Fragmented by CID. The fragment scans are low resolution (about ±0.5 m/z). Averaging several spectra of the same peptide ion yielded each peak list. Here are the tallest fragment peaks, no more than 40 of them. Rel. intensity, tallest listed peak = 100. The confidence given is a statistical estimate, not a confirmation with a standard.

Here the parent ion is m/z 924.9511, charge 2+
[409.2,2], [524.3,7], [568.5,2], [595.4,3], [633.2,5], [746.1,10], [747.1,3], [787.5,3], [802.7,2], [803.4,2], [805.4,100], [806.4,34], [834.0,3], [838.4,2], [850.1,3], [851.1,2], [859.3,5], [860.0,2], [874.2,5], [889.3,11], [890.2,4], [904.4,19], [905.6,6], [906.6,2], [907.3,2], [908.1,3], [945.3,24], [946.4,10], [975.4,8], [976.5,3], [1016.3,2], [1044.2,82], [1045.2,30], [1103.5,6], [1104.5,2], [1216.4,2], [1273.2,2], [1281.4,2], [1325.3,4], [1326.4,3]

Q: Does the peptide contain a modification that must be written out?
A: Yes. Mods: cyclisation to pyroglutamate on Q1.

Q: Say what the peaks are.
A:
ion	m/z
y7	805.4
b10	1044.2
y7 iso1	806.4
b10 iso1	1045.2
b9	945.3
y8	904.4
b7	746.1
b9 iso1	946.4
y9	975.4
y4	524.3
y8 iso1	905.6
y10	1103.5
b6	633.2
b8	874.2
y9 iso1	976.5
y5	595.4
b7 iso1	747.1
a10	1016.3
y10 iso1	1104.5
y3	409.2

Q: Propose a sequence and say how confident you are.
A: Q[-17.0265]GFGEMLQAVPLADSFR
Assignment confidence: 0.99

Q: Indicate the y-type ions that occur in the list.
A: y3, y4, y5, y7, y8, y9 and y10.

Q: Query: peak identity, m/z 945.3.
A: m/z 945.3 is b9: the first 9 residues (QGFGEMLQA), charge 1+.

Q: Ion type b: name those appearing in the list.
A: b6, b7, b8, b9 and b10.

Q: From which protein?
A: DNA repair nuclease/redox regulator APEX1 (Apex1, P43138), residues 237 to 253.